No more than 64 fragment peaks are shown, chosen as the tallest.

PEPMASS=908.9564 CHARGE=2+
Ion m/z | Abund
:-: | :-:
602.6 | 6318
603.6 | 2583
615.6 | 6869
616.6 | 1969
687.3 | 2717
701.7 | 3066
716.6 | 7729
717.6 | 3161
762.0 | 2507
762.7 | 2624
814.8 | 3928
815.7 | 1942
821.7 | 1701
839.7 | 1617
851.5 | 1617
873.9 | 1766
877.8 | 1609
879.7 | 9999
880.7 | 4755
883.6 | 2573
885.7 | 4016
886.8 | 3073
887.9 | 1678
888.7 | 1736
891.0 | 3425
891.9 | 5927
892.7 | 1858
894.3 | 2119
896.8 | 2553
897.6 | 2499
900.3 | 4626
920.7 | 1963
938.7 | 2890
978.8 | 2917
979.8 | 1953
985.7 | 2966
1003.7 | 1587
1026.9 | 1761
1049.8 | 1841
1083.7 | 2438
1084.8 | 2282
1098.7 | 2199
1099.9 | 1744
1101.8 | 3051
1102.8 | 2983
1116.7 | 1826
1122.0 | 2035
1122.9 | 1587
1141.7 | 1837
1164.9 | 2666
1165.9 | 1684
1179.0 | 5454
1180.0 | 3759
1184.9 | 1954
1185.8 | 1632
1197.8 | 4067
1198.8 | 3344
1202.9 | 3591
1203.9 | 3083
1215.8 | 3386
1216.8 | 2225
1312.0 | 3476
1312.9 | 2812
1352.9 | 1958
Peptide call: GYSVVFDAVYTPLETR
Reliability: 99%
Close rivals: nothing close
Modified residues: none
Elemental formula: C84H125N19O26
Error: -3.3 ppm
Matched intensity: 42%
Cleavages seen: 7 of 15
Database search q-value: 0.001
Fragment ions:
615.6: y5
716.6: y6
879.7: y7
978.8: y8
1049.8: y9
1164.9: y10
1312.0: y11
839.7: b8
938.7: b9
1101.8: b10
1202.9: b11
821.7: b8-H2O
920.7: b9-H2O
1083.7: b10-H2O
1184.9: b11-H2O
900.3: precursor-H2O++
616.6: y5 isotope
717.6: y6 isotope
880.7: y7 isotope
979.8: y8 isotope
1165.9: y10 isotope
1185.8: b11-H2O isotope
1203.9: b11 isotope
1312.9: y11 isotope

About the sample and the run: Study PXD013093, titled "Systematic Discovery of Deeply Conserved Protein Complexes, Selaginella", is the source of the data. In terms of species, the sample is from Selaginella moellendorffii. Recorded for this sample: run type: fraction series; material: green tissue; extract: native protein extract, size exclusion chromatography; fraction: SEC fraction 23. The digest was prepared with trypsin. Note that the instrument was Orbitrap Fusion Lumos. Expect fragment mass errors of up to 0.5 m/z.